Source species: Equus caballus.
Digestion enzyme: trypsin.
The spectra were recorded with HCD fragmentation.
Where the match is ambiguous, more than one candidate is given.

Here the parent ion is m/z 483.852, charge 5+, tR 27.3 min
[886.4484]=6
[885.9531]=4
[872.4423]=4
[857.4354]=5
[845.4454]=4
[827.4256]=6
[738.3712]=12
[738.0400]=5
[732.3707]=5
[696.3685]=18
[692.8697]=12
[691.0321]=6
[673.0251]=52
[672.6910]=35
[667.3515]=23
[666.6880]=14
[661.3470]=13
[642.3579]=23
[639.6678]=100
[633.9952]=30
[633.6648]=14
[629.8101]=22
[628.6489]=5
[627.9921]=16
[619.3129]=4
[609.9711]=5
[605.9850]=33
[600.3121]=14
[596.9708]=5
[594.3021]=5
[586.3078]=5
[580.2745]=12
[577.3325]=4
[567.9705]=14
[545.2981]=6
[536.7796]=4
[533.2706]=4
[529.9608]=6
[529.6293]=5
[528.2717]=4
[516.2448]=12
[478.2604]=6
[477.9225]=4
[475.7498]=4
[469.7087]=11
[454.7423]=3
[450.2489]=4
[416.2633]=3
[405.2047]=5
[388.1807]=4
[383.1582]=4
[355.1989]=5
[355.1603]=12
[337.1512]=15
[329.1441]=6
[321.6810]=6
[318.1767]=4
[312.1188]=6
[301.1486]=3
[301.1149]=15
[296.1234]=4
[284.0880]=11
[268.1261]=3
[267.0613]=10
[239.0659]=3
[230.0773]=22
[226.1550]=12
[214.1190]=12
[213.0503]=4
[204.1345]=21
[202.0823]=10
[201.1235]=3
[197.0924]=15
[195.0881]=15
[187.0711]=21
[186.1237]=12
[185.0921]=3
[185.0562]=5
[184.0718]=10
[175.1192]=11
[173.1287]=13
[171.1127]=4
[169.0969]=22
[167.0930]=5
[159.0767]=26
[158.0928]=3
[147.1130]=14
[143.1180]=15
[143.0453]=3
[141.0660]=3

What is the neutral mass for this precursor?
M = (m/z − 1.00728) × 5 = 2414.224 Da.

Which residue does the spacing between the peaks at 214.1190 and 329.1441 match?
The residue mass of aspartate (D) is 115.0269, which matches the gap of 115.0251.

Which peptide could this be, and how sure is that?
* VNDAVTNDRVQTTRPSKQSNGK - 99%

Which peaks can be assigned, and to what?
- 147.1130: y(1)
- 186.1237: a(2)
- 197.0924: b(2)-NH3
- 204.1345: y(2)
- 214.1190: b(2)
- 301.1149: internal-NDA
- 301.1486: a(3)
- 312.1188: b(3)-NH3
- 318.1767: y(3)
- 329.1441: b(3)
- 383.1582: b(4)-NH3
- 388.1807: y(4)-NH3
- 405.2047: y(4)
- 516.2448: y(5)-NH3
- 529.6293: y(14)(3+)
- 529.9608: y(14)(3+) iso1
- 533.2706: y(5)
- 567.9705: y(15)(3+)
- 605.9850: y(16)(3+)
- 639.6678: y(17)(3+)
- 672.6910: y(18)(3+)
- 673.0251: y(18)(3+) iso1
- 696.3685: y(19)(3+)
- 738.0400: b(20)(3+)
- 738.3712: b(20)(3+) iso1
- 845.4454: y(8)

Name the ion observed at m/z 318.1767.
Peak m/z 318.1767 -> y(3): the last 3 residues (NGK), charge 1+.

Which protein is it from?
Ig-like domain-containing protein (A0A9L0RUW3), residues 58 to 79 (not unique: other genes encoding it, 1).